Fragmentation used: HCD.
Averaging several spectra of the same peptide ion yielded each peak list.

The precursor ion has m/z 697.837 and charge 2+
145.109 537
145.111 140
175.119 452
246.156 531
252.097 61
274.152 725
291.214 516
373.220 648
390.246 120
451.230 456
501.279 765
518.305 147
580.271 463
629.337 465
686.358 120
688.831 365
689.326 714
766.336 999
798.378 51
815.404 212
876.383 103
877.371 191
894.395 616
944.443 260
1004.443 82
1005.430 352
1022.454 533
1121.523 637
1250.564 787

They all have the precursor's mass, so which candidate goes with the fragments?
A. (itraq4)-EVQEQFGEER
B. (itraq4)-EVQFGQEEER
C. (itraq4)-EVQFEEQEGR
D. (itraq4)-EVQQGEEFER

Final answer: D, (itraq4)-EVQQGEEFER. A count of matched b and y ions gives 7 for A, 7 for B, 7 for C and 14 for D.

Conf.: very high, 99%
Fragment annotation:
- 145.11: tag ion
- 175.12: y1+
- 246.16: a1+
- 274.15: b1+
- 373.22: b2+
- 451.23: y3+
- 501.28: b3+
- 580.27: y4+
- 629.34: b4+
- 686.36: b5+
- 688.83: precursor-H2O++
- 689.33: precursor-NH3++
- 766.34: y6+
- 798.38: b6-NH3+
- 815.40: b6+
- 876.38: y7-H2O+
- 877.37: y7-NH3+
- 894.40: y7+
- 944.44: b7+
- 1004.44: y8-H2O+
- 1005.43: y8-NH3+
- 1022.45: y8+
- 1121.52: y9+